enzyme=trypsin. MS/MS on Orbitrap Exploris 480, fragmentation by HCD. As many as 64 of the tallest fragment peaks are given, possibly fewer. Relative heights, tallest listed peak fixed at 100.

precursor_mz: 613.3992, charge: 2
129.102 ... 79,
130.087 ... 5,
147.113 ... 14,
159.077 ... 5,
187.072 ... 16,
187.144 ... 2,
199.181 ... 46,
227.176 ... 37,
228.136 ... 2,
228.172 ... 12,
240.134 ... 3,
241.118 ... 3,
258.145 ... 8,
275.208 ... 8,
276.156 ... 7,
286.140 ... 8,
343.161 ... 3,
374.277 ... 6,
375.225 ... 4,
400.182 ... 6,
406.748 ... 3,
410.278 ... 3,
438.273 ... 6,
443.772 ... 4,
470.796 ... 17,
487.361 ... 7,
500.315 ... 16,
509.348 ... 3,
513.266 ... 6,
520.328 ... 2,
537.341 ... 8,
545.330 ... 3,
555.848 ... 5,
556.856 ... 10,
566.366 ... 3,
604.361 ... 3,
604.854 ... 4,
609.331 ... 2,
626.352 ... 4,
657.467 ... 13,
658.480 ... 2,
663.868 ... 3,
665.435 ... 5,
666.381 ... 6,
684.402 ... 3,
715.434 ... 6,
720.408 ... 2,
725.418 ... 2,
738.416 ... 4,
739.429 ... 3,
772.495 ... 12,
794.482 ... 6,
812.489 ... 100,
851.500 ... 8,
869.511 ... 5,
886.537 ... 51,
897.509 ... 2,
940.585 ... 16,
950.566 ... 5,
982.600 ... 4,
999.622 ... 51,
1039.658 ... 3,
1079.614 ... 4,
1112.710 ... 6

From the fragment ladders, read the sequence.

For the precursor at m/z 613.3992 in charge state 2+, the neutral mass is 1224.784 Da.

y series, C-terminal residue first, counted from water plus a proton (19.018):
y1 147.113: +128.095 = K
y2 275.208: +128.095 = K
y3 374.277: +99.069 = V
y4 487.361: +113.084 = L/I
y6 657.467: +170.106 = a gap, perhaps A + V, or G + L/I
y7 772.495: +115.028 = D
y8 886.537: +114.042 = N
y9 999.622: +113.085 = L/I
y10 1112.710: +113.088 = L/I
Remaining mass between the last y ion and MH+: 113.08 = L/I

Reading from the N-terminal end, the b series starts at a proton (1.007):
b2 227.176: +226.169 = possibly L/I + L/I
b? 626.352: +399.176 = an unassigned stretch
b? 739.429: +113.077 = L/I

Across the two ladders, b 626.352 to the complement of y 657.467: 57.02 = G

Spectrum assigned to LLINDGIIVKK (calc. 1224.781 Da). Telling L from I takes more than these masses.

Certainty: secure
Fragment annotation: 147.113 y1 | 275.208 y2 | 374.277 y3 | 487.361 y4 | 657.467 y6 | 772.495 y7 | 886.537 y8 | 443.772 y8++ | 999.622 y9 | 500.315 y9++ | 1112.710 y10 | 556.856 y10++ | 227.176 b2 | 626.352 b6 | 739.429 b7 | 129.102 y1-H2O | 130.087 y1-NH3 | 869.511 y8-NH3 | 982.600 y9-NH3 | 609.331 b6-NH3 | 199.181 a2 | 228.136 int(IN) | 228.172 int(VK) | 286.140 int(DGI) | 343.161 int(IND) | 400.182 int(INDG)